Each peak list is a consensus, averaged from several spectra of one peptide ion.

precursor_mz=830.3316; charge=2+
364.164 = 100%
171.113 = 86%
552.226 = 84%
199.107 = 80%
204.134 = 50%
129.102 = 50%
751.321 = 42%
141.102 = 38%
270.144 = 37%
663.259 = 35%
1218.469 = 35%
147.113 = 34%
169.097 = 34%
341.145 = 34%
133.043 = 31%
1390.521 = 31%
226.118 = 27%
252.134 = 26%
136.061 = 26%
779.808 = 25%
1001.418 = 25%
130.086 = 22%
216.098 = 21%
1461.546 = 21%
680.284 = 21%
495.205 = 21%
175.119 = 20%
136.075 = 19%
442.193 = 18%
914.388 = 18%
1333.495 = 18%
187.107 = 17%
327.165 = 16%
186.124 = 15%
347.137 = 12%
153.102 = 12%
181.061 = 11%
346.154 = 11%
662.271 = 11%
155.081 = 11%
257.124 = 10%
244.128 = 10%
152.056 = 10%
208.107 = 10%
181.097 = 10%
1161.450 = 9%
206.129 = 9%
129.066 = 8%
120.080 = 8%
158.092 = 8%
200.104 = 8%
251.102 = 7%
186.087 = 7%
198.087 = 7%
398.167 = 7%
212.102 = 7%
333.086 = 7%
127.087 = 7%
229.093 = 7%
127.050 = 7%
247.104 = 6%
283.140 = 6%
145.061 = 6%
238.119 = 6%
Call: TPAGN[Deamidated]GC[Carbamidomethyl]SYAQGMC[Carbamidomethyl]GK 0.99
Modifications: deamidation on N5, carbamidomethylation on C7 and carbamidomethylation on C14 | Theoretical neutral mass: 1658.6487 Da | Bond coverage: 15 of 15 | Organism: Escherichia coli | Order taken from the database: none
Matched peaks: 129.066 (AG internal), 129.102 (y1-H2O), 130.086 (y1-NH3), 133.043 (imm. C(cam)), 136.075 (imm. Y), 141.102 (PA-CO internal), 147.113 (y1), 158.092 (QG-CO internal), 169.097 (PA internal), 171.113 (a2), 181.097 (b2-H2O), 186.087 (QG internal), 186.124 (y2-H2O), 187.107 (y2-NH3), 199.107 (b2), 200.104 (AQ internal), 204.134 (y2), 226.118 (PAG internal), 251.102 (SY internal), 252.134 (b3-H2O), 257.124 (AQG internal), 270.144 (b3), 327.165 (b4), 333.086 (N[Deamidated]GC[Carbamidomethyl] internal), 341.145 (PAGN[Deamidated] internal), 346.154 (y3-H2O), 347.137 (y3-NH3), 364.164 (y3), 398.167 (PAGN[Deamidated]G internal), 442.193 (b5), 495.205 (y4), 552.226 (y5), 663.259 (y6-NH3), 680.284 (y6), 751.321 (y7), 779.808 (y15++), 914.388 (y8), 1001.418 (y9), 1161.450 (y10), 1218.469 (y11), 1333.495 (y12), 1390.521 (y13), 1461.546 (y14)

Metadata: Sample source (organism): Escherichia coli. These are HCD spectra.